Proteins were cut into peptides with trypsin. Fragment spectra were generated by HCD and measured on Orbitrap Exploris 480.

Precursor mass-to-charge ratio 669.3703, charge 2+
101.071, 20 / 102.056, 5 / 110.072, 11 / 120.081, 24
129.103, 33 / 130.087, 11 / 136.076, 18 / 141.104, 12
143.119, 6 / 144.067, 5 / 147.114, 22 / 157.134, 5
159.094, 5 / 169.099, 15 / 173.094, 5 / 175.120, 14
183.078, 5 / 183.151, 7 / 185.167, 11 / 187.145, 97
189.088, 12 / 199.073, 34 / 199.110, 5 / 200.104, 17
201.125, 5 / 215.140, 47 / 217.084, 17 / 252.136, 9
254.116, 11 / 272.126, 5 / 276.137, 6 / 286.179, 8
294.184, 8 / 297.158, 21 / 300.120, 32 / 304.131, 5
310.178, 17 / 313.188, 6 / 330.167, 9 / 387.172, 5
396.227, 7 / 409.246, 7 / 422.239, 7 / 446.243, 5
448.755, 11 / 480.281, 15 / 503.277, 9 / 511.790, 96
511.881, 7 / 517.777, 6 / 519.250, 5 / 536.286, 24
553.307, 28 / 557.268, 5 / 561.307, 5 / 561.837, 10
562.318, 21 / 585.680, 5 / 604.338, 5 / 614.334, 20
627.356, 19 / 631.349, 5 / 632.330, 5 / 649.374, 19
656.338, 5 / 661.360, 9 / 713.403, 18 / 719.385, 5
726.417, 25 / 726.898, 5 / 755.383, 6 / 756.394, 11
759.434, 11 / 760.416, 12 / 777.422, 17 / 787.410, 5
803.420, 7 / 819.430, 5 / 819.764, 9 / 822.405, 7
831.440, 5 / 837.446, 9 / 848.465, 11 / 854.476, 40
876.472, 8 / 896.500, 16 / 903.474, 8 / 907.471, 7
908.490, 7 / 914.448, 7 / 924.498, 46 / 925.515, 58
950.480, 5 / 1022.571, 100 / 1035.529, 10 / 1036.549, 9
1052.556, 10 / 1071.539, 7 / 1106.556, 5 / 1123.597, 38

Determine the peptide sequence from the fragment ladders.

With m/z 669.3703 and charge 2+, the precursor has a neutral mass of 1336.726 Da.

y series (read from the C-terminus; start 19.018, water plus a proton):
y1 147.114: +128.096 = K
y2 294.184: +147.070 = F
y3 422.239: +128.055 = Q
y4 536.286: +114.047 = N
y5 649.374: +113.088 = L/I
y6 777.422: +128.048 = Q
y7 924.498: +147.076 = F
y8 1052.556: +128.058 = Q
y9 1123.597: +71.041 = A
Beyond the last y ion, up to the whole peptide (MH+): 214.14 = possibly L/I + T

b series, read from the N-terminus, starting from a proton (1.007):
b2 215.140: +214.133 = possibly L/I + T
b3 286.179: +71.039 = A
b5 561.307: +275.128 = possibly F + Q, or K + M(+15.99)

Result: <214.133>AQFQLNQFK, incomplete where a mass is shown. L is written for L/I.

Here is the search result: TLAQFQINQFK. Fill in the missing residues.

214.133: TL, 214.132 by calculation
The peptide's calculated mass is 1336.714 Da.

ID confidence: 99%
Fragment matches: 187.145 [a2]; 215.140 [b2]; 924.498 [y7]; 1123.597 [y9]; 129.103 [y1-H2O]; 120.081 [immonium F]; 536.286 [y4]; 147.114 [y1]; 101.071 [immonium Q]; 649.374 [y5]; 777.422 [y6]; 760.416 [y6-NH3]; 130.087 [y1-NH3]; 1052.556 [y8]; 1035.529 [y8-NH3]; 294.184 [y2]; 286.179 [b3]; 907.471 [y7-NH3]; 396.227 [b4-H2O]; 422.239 [y3]; 313.188 [int(LAQ)]; 1106.556 [y9-NH3]; 561.307 [b5]
Likely co-fragmented peptide: DTTPAQVFAVYK/2 at m/z 670.35, with 217.084 [b2]; 310.178 [y2]; 409.246 [y3]; 480.281 [y4]; 627.356 [y5]; 925.515 [y8]; 1022.571 [y9]